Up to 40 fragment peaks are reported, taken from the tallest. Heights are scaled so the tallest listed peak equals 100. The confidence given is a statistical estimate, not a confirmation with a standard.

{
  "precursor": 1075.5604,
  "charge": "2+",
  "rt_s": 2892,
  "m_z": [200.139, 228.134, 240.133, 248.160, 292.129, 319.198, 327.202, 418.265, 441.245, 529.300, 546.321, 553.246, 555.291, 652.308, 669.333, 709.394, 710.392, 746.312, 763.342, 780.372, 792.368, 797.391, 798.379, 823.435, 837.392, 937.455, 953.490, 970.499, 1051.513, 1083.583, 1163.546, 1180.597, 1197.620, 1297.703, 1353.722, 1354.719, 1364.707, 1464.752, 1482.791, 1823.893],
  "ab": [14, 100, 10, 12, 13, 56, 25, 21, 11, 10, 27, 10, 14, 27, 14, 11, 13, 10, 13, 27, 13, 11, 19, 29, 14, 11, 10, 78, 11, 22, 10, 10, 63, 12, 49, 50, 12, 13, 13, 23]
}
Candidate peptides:
  [+57.0215]-LGVNNNQGVNIFNYQVATK | 65%
Precursor neutral mass: 2149.106 Da
Fragment ions:
ion	m/z
y2	248.16
y3	319.20
y4	418.27
y5	546.32
y6	709.39
y7	823.44
y8	970.50
y9	1083.58
y10	1197.62
y12	1353.72
y16	1823.89
b2	228.13
b3	327.20
b4	441.25
b5	555.29
b6	669.33
b7	797.39
b9	953.49
b11	1180.60
y5-NH3	529.30
y13-NH3	1464.75
b6-NH3	652.31
b7-NH3	780.37
b8-NH3	837.39
a2	200.14
int(YQ)	292.13
y12 iso1	1354.72

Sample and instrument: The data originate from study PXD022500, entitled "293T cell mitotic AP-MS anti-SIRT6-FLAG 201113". In terms of species, the sample is from Homo sapiens. Protease for the digest: trypsin. Instrument: Q Exactive HF; fragmentation: HCD.